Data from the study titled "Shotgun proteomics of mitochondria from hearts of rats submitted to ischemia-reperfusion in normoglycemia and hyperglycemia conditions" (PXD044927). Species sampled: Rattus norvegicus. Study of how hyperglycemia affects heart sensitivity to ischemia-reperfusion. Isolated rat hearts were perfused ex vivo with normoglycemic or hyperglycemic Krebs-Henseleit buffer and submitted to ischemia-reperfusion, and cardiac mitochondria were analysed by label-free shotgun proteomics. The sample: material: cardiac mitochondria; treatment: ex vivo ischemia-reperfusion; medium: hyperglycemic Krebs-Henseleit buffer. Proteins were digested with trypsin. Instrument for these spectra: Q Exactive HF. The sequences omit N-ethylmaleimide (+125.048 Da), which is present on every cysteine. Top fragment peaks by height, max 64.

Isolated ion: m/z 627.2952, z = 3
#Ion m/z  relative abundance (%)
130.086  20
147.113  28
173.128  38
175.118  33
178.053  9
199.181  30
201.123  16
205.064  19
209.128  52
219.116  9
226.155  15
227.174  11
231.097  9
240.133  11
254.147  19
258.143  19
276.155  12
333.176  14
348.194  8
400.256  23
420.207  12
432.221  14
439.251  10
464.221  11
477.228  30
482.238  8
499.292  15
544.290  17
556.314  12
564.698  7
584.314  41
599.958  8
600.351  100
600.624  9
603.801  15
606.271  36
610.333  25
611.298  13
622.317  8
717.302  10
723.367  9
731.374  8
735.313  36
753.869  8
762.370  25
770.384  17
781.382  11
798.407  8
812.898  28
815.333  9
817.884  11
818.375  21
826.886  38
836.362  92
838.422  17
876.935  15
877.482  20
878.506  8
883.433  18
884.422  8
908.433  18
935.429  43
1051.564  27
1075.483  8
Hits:
1. QNKAEGLGM[+15.9949]VTEEGSGEK: very strong
Calculated mass: 1878.8629 Da
Error: +0.5 ppm
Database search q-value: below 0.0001
Protein match: Ryanodine receptor 2 (Ryr2, B0LPN4)
Species: Rattus norvegicus
Neutral mass: 1878.864 Da
Order taken from the database: Q1-G8
Assigned peaks:
m/z 130.086: y1-NH3
m/z 147.113: y1
m/z 258.143: y2-H2O
m/z 276.155: y2
m/z 333.176: y3
m/z 420.207: y4
m/z 464.221: b9-H2O++
m/z 477.228: y5
m/z 606.271: y6
m/z 717.302: y7-H2O
m/z 735.313: y7
m/z 781.382: b8-NH3
m/z 798.407: b8
m/z 836.362: y8
m/z 935.429: y9
m/z 1075.483: y11-CH4SO